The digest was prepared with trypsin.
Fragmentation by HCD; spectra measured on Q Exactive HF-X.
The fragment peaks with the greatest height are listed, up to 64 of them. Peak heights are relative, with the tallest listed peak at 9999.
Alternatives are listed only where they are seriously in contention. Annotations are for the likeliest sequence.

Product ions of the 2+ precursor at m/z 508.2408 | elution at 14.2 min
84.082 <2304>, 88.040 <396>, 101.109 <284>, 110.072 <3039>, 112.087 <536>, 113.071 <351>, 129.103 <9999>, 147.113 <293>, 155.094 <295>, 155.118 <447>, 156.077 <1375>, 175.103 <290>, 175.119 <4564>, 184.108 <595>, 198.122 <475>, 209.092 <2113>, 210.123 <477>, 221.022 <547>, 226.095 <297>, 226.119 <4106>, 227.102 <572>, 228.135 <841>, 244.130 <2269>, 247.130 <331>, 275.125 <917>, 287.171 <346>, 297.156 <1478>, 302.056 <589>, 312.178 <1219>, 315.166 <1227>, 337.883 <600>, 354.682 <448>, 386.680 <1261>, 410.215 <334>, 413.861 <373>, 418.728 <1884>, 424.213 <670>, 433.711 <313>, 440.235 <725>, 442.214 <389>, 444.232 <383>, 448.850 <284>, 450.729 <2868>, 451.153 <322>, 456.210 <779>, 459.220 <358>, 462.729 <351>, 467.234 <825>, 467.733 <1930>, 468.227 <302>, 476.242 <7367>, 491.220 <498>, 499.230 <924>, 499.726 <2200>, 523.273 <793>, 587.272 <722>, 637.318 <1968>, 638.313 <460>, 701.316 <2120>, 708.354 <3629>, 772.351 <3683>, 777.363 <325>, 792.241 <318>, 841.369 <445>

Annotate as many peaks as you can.
175.119 y1; 312.178 y2; 440.235 y3; 587.272 y4; 701.316 y5; 772.351 y6; 386.680 y6++; 450.729 y7++; 244.130 b2; 315.166 b3; 841.369 b7; 523.273 y4-CH4SO; 637.318 y5-CH4SO; 708.354 y6-CH4SO; 354.682 y6-CH4SO++; 418.728 y7-CH4SO++; 442.214 y7-NH3++; 226.119 b2-H2O; 227.102 b2-NH3; 297.156 b3-H2O; 777.363 b7-CH4SO; 88.040 a1; 287.171 a3; 476.242 precursor-CH4SO++; 499.230 precursor-H2O++; 499.726 precursor-NH3++; 84.082 immonium K-NH3; 101.109 immonium K; 110.072 immonium H; 112.087 immonium R-NH3

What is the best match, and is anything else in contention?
{"DKANM[Oxidation]QHR": "almost certain"}

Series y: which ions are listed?
y1, y2, y3, y4, y5, y6 and y7.

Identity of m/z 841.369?
Ion b7 is the peak at m/z 841.369: the first 7 residues (DKANMQH), charge 1+.

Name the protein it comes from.
Heterogeneous nuclear ribonucleoprotein H (HNRNPH1, P31943), residues 348 to 355; the same sequence is also encoded elsewhere (other genes: 1).